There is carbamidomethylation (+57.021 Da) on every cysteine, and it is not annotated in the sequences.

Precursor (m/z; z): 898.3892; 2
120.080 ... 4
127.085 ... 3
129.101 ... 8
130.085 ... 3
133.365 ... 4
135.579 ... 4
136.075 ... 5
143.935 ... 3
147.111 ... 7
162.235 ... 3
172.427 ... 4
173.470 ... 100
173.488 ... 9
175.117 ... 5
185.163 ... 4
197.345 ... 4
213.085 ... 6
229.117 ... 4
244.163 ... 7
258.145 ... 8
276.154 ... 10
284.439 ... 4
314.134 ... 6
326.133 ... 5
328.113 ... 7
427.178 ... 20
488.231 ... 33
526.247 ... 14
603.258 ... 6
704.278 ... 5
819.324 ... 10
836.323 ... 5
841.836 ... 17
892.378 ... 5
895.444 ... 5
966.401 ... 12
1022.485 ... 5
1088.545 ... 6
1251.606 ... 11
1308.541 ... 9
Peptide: IPDDQNFFSEDPDEK (confidence 99%)
Mods: none
Elemental formula: C78H110N18O31
Calculated monoisotopic mass: 1794.7584 Da
Bonds covered: 7 of 14
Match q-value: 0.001
Precursor neutral mass: 1794.764 Da
Order not fixed by the main ion series: P2-F7, S9-E10, P12-D13
What each peak is:
ion	m/z
immonium F	120.080
y1-H2O	129.101
y1-NH3	130.085
y1	147.111
y2-H2O	258.145
y2	276.154
int(PDD)	328.113
y4	488.231
y5	603.258
y7	819.324
y14 2+	841.836
y8	966.401
b11	1308.541

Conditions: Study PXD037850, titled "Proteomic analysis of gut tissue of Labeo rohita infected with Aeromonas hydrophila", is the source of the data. Source species: Labeo rohita. Proteomic comparison of intestine tissue of Labeo rohita (rohu) infected with Aeromonas hydrophila versus PBS-injected controls, sampled 48 hours after challenge. Label-free discovery proteomics on four pooled samples per group, with targeted SRM validation. Peptides were produced with trypsin as the protease. For these measurements the instrument was Orbitrap Fusion and fragmentation was done by HCD.